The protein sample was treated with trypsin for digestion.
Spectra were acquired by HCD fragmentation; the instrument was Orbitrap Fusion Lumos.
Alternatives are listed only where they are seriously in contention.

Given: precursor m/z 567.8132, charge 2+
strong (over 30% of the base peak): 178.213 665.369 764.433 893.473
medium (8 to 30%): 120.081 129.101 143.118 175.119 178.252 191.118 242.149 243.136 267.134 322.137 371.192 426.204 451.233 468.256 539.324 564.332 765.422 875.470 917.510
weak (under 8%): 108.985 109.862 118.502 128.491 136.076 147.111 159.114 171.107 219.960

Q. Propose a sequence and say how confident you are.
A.
- AGIEVTLFER (0.99)

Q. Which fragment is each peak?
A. 175.119 = y1; 451.233 = y3; 665.369 = y5; 764.433 = y6; 893.473 = y7; 242.149 = b3; 371.192 = b4; 875.470 = y7-H2O; 243.136 = internal IE; 120.081 = immonium F

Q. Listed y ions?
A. y1, y3, y5, y6 and y7.

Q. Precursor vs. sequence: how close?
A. The calculated m/z is 567.8113, so the error is +3.3 ppm.

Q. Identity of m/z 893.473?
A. It is y7 at m/z 893.473: the last 7 residues (EVTLFER), charge 1+.

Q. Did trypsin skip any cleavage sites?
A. No.